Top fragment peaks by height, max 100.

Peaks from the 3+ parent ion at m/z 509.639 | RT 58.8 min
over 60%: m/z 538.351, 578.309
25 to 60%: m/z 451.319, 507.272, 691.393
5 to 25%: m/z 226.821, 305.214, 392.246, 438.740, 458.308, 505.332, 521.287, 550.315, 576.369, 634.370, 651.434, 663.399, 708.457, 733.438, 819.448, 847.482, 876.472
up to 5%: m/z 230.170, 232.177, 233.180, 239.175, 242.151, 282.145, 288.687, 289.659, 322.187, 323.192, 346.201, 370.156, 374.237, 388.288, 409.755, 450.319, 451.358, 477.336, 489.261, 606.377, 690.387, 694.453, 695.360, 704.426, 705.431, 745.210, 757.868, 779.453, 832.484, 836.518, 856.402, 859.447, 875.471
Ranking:
#1 [+304.2071]-SDALQGLSK[+304.2071]	very high, 99%
PTMs: a TMTpro tag on the N-terminus and a TMTpro tag on K9
Calculated mass: 1525.8961 Da
Explained intensity: 71%
Observed mass: 1525.895 Da
Labelled peaks: {"242.151": "internal LQ", "305.214": "tag ion", "392.246": "b1+", "409.755": "y5-H2O++", "451.319": "y1+", "489.261": "b2-H2O+", "507.272": "b2+", "538.351": "y2+", "550.315": "a3+", "578.309": "b3+", "651.434": "y3+", "663.399": "a4+", "691.393": "b4+", "708.457": "y4+", "819.448": "b5+", "836.518": "y5+", "859.447": "b6-NH3+", "876.472": "b6+"}

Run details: The protein sample was treated with trypsin for digestion. These spectra were measured on Orbitrap Fusion Lumos.